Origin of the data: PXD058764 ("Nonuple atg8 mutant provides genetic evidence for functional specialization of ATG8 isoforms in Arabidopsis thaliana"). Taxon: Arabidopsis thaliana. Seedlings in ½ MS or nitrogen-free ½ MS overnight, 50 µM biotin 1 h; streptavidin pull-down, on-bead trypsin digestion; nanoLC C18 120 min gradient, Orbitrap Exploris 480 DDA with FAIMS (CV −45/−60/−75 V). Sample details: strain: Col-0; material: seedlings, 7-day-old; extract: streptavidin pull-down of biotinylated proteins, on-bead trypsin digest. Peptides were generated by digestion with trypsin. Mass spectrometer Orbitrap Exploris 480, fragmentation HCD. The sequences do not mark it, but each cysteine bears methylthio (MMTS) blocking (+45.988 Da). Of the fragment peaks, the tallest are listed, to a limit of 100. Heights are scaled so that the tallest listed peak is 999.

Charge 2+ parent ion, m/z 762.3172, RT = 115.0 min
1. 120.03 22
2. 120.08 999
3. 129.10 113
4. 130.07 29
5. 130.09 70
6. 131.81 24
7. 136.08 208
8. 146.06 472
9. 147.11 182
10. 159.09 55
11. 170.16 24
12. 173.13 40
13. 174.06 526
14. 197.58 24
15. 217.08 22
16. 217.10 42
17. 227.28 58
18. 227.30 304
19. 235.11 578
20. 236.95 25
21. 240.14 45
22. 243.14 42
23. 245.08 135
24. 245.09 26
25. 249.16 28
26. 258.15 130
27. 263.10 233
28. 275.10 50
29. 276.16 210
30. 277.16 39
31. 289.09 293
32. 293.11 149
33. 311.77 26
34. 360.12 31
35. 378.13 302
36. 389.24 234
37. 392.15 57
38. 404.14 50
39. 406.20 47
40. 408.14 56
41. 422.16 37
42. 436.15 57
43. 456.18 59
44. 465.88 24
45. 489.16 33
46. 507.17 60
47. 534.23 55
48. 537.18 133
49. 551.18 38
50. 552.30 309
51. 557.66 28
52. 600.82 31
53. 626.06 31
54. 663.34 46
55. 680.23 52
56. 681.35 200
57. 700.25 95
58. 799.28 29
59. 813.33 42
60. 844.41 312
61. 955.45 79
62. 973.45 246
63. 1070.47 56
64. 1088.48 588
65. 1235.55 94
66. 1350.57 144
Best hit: (+42.01)-MDFDEYEYLEK (firm, 99%)
Molecular formula: C69H94N12O25S
Monoisotopic mass: 1522.6174 Da
Precursor mass error: +1.6 ppm
Share of listed intensity explained: 87%
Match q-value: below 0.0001
Labelled peaks:
- 120.08: imm. F
- 129.10: y1-H2O+
- 130.09: y1-NH3+
- 136.08: imm. Y
- 146.06: a1+
- 147.11: y1+
- 174.06: b1+
- 217.08: internal DE-CO
- 235.11: internal DF-CO
- 243.14: internal LE
- 245.08: internal DE
- 249.16: internal YL-CO
- 258.15: y2-H2O+
- 263.10: internal DF
- 275.10: internal EY-H2O
- 276.16: y2+
- 277.16: internal YL
- 289.09: b2+
- 293.11: internal EY
- 378.13: internal DFD
- 389.24: y3+
- 392.15: internal FDE
- 404.14: internal EYE-H2O
- 406.20: internal EYL
- 408.14: internal DEY
- 422.16: internal EYE
- 436.15: b3+
- 456.18: internal YEY
- 507.17: internal DFDE
- 537.18: internal DEYE
- 551.18: b4+
- 552.30: y4+
- 663.34: y5-H2O+
- 680.23: b5+
- 681.35: y5+
- 844.41: y6+
- 955.45: y7-H2O+
- 973.45: y7+
- 1070.47: y8-H2O+
- 1088.48: y8+
- 1235.55: y9+
- 1350.57: y10+